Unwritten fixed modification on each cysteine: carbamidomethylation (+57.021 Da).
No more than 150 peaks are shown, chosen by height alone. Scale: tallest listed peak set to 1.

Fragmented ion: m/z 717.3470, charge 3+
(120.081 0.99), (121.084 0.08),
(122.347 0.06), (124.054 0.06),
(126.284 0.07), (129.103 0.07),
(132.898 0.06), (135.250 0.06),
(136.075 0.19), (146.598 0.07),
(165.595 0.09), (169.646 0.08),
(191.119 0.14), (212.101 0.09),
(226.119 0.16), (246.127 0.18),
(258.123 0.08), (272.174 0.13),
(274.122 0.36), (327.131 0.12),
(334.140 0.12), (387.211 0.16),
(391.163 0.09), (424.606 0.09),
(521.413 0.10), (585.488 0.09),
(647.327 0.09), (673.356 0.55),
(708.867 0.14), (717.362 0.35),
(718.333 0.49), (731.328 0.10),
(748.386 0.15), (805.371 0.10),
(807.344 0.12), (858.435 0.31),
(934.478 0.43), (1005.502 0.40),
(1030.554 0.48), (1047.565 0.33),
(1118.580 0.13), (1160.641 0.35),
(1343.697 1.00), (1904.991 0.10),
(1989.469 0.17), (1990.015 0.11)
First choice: FADYFYPQLFGGAPADKDK
Assignment confidence: good
Formula: C103H140N22O29
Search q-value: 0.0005
Protein match: Glutathione S-transferase 1-1-like isoform X1 (LOC113497009, A0A7E5VV73)
Order taken from the database: F1-D3, Y4-Y6, P7-Q8, G11-A13, P14-K19
Ion assignments: 1343.697: y13; 120.081: immonium F; 673.356: y6; 1005.502: y10; 858.435: y9; 136.075: immonium Y; 226.119: PQ internal; 191.119: a2; 1118.580: y11; 334.140: b3; 807.344: b6; 121.084: immonium F isotope; 129.103: y1-H2O

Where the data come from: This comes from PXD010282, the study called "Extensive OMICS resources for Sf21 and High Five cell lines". The study covers Spodoptera frugiperda and Trichoplusia ni. Conditions of this sample: strain: High Five; material: cells; extract: tryptic peptides, high pH reversed-phase prefractionated; method: MaxQuant Andromeda peak list, HCD FTMS. The enzyme used for digestion was trypsin. Fragments with a clear isotope pattern were recalculated as singly charged ions.